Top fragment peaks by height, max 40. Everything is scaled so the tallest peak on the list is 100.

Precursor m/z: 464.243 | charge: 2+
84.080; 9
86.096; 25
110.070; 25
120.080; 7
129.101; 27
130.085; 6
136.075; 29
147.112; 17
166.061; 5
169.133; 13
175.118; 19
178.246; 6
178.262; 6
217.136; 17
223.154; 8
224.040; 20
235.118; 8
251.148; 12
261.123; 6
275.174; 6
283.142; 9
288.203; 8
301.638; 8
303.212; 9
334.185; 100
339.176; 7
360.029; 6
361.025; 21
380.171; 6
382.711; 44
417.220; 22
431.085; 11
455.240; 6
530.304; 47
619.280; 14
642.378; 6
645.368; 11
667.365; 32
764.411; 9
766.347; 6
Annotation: y1 (175.118), y3 (417.220), y4 (530.304), y5 (667.365), y5 2+ (334.185), y6 (764.411), y6 2+ (382.711), b2 (261.123), b3-H2O (380.171), prec-H2O 2+ (455.240), HL-CO internal (223.154), PH internal (235.118), HL internal (251.148), imm. L/I (86.096), imm. H (110.070), imm. Y (136.075)
Candidates:
  YPHLQNR (98%)
Chemical formula: C41H62N14O11 | Calculated monoisotopic mass: 926.4722 Da | Backbone bonds with an ion: 5 of 6 | Measured neutral mass: 926.471 Da | Stretches of unproven order: Q5-N6

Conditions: Sample details: organism: Saccharomyces cerevisiae. Protease for the digest: trypsin. The technique used to fragment the peptides was HCD.